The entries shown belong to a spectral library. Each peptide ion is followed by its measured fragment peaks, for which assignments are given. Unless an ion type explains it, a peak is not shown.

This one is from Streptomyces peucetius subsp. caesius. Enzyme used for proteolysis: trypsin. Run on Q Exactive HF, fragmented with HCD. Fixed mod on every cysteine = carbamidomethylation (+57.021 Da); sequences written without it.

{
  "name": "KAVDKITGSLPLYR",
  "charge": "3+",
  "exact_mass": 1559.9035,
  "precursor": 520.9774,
  "peak_mz": [548.319, 906.505, 175.119, 805.457, 274.663, 143.118, 136.076, 451.267, 244.130, 1019.587, 338.182, 748.436, 531.295, 183.149, 414.234, 542.331, 661.407, 183.113, 321.156, 171.113, 159.076, 211.144, 158.092, 246.108, 888.501, 397.207, 299.207, 456.279, 282.180, 637.396, 281.197, 286.142, 197.128, 357.212, 228.098, 530.307, 739.438, 343.198, 215.139, 787.438, 182.129, 199.107, 200.139, 112.087],
  "height": [100, 47, 38, 31, 26, 19, 18, 16, 15, 13, 13, 12, 12, 12, 11, 9, 8, 8, 7, 7, 7, 6, 6, 6, 5, 5, 4, 4, 4, 4, 4, 4, 3, 3, 3, 3, 3, 3, 3, 3, 3, 3, 3, 3],
  "assignment": ["y4", "y8", "y1", "y7", "y4^2", "int(AV-CO)", "imm. Y", "y3", "int(DK)", "y9", "y2", "y6", "y4-NH3", "int(LP-CO)", "b4", "b5", "y5", "b2-NH3", "y2-NH3", "int(AV)", "int(TG)", "int(LP)", "y1-NH3", "int(TGS)", "y8-H2O", "b4-NH3", "b3", "int(VDKI)", "b3-NH3", "b6-H2O", "b3-H2O", "int(AVD)", "int(IT-H2O)", "int(DKI)", "int(TGS-H2O)", "y4-H2O", "b7-NH3", "int(VDK)", "int(IT)", "y7-H2O", "b2-H2O", "b4-NH3^2", "b2", "imm. R-NH3"]
}
Confidence: 99%

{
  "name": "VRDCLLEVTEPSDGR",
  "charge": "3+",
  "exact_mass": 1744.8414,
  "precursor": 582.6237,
  "peak_mz": [531.252, 886.447, 232.141, 761.342, 757.404, 644.319, 175.119, 266.130, 660.295, 729.410, 183.113, 860.416, 858.453, 201.124, 434.200, 616.326, 985.519, 1068.551, 203.103, 989.455, 243.134, 158.093, 231.098, 514.225, 185.092, 211.108, 642.284, 213.087, 215.140, 239.150, 173.129, 199.108, 1187.604, 513.245, 1215.605, 347.165, 215.116, 229.118, 300.120, 227.104, 157.109, 379.205, 1086.561, 322.665],
  "height": [100, 65, 57, 31, 25, 24, 21, 14, 13, 12, 12, 11, 10, 10, 9, 9, 8, 8, 7, 7, 7, 6, 6, 6, 5, 5, 5, 4, 4, 4, 4, 4, 4, 3, 3, 3, 3, 3, 3, 2, 2, 2, 2, 2],
  "assignment": ["y5", "b7", "y2", "y7", "b6", "b5", "y1", "y5^2", "y6", "a6", "int(VT-H2O)", "y8", "a7", "int(VT)", "y4", "a5", "b8", "b9-H2O", "int(TE-CO)", "y9", "int(LE)", "y1-NH3", "int(TE)", "y5-NH3", "int(PS)", "int(EV-H2O)", "y6-H2O", "int(TE-H2O)", "int(LE-CO)", "b2-NH3", "int(VT-CO)", "int(EP-CO)", "a10", "y5-H2O", "b10", "y3", "y2-NH3", "int(EV)", "int(PSD)", "int(EP)", "y1-H2O", "b6^2", "b9", "b5^2"]
}
Confidence: 99%

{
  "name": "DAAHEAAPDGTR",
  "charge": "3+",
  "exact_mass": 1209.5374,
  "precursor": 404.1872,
  "peak_mz": [333.189, 273.137, 448.214, 175.119, 545.268, 595.250, 110.072, 524.208, 159.077, 213.086, 395.166, 209.103, 338.145, 367.172],
  "height": [100, 59, 53, 52, 49, 43, 36, 31, 26, 22, 20, 15, 15, 15],
  "assignment": ["y3", "y5^2", "y4", "y1", "y5", "b6", "imm. H", "b5", "a2", "int(PD)", "b4", "int(AH)", "int(AHE)", "a4"]
}
Confidence: 99%